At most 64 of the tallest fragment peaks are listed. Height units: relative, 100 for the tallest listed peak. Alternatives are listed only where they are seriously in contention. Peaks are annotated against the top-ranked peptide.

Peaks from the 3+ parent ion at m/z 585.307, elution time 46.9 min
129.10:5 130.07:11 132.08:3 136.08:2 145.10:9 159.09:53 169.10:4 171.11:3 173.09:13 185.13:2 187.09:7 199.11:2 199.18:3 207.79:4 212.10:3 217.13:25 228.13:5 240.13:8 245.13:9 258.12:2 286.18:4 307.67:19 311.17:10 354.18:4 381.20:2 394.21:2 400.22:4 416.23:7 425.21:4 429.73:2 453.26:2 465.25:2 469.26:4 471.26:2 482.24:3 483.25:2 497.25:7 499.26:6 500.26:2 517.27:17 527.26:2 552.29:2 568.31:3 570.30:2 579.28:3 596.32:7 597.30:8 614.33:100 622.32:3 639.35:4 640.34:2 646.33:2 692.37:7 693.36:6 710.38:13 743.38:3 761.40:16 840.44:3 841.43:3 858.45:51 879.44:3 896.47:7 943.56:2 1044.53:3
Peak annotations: 145.10 -> a2, 159.09 -> immonium W, 169.10 -> int(PA), 171.11 -> int(PT-CO), 173.09 -> b2, 185.13 -> int(AL), 199.11 -> int(PT), 212.10 -> int(NP), 217.13 -> int(PF-CO), 228.13 -> int(LN), 240.13 -> int(PAA), 245.13 -> int(PF), 258.12 -> int(AW), 286.18 -> b3, 307.67 -> y6 2+, 311.17 -> int(PAAA), 354.18 -> int(NPAA), 381.20 -> y7 2+, 400.22 -> b4, 416.23 -> y4, 429.73 -> y8 2+, 497.25 -> int(PAAAW), 499.26 -> y5-H2O, 517.27 -> y5, 568.31 -> b6, 596.32 -> y6-H2O, 597.30 -> y6-NH3, 614.33 -> y6, 622.32 -> b7-NH3, 639.35 -> b7, 692.37 -> b8-H2O, 693.36 -> b8-NH3, 710.38 -> b8, 743.38 -> y7-H2O, 761.40 -> y7, 840.44 -> y8-H2O, 841.43 -> y8-NH3, 858.45 -> y8, 879.44 -> b9-NH3, 896.47 -> b9, 1044.53 -> y9
Candidate peptides:
* TALNPAAAWPFPTGSRP, firm
Modified residues: none
Molecular formula: C81H120N22O22
Theoretical neutral mass: 1752.8948 Da
Matched intensity: 86%
Observed mass: 1752.899 Da

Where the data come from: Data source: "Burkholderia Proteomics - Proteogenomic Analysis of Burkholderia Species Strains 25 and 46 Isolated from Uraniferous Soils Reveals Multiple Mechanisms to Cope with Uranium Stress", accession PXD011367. The material is from Burkholderia sp. H5.7(2011). The sample: strain: SRS-46; genome: SAMN08567954; material: cells; treatment: uranyl nitrate; dose: 1000 µM uranium; time: 1 day; medium: 4 M medium with 0.04% yeast extract. enzyme=trypsin. The mass spectrometer used for acquisition was Q Exactive.